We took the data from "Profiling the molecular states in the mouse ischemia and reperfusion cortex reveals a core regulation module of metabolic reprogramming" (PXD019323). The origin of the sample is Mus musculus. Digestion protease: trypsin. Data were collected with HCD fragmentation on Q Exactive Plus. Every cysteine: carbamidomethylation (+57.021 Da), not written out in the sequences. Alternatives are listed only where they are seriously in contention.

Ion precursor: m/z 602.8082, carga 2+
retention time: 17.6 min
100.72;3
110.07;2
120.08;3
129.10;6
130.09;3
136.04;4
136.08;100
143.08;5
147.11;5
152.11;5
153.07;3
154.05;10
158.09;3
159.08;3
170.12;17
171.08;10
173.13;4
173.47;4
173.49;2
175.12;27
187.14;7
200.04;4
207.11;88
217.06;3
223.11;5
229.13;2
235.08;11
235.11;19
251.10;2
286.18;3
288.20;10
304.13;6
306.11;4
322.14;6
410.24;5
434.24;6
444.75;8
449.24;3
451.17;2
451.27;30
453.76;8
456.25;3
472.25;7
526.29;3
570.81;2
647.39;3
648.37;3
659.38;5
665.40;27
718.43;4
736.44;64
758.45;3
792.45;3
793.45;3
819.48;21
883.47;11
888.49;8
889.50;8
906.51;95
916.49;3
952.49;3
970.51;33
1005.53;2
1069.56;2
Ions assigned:
| m/z | ion |
|---|---|
| 175.12 | y1 +R |
| 288.20 | y2 +L |
| 451.27 | y3 +Y |
| 665.40 | y4 +K(hib) |
| 736.44 | y5 +A |
| 883.47 | y6 +M(ox) |
| 970.51 | y7 +S |
| 235.11 | b2 +AY |
| 322.14 | b3 +S |
| 158.09 | y1-17 |
| 434.24 | y3-17 |
| 647.39 | y4-18 |
| 648.37 | y4-17 |
| 819.48 | y6-64 |
| 906.51 | y7-64 |
| 952.49 | y7-18 |
| 304.13 | b3-18 |
| 451.17 | b4-18 |
| 207.11 | a2 |
| 570.81 | precursor-64^2+ |
| 217.06 | int SM(ox)-18 |
| 223.11 | int YS-28 |
| 235.08 | int SM(ox) |
| 251.10 | int YS |
| 286.18 | int AK(hib) |
| 306.11 | int SM(ox)A |
| 449.24 | int AK(hib)Y |
| 136.08 | immonium Y |
Proposed sequence: AYSM(ox)AK(hib)YLR
Reliability: 90%
Modified residues: oxidation on M4 and hydroxyisobutyrylation on K6
Matched intensity: 77%
Cleavages seen: 7 of 8
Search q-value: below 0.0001
Taxon: Mus musculus
Observed mass: 1203.602 Da
Order taken from the database: A1-Y2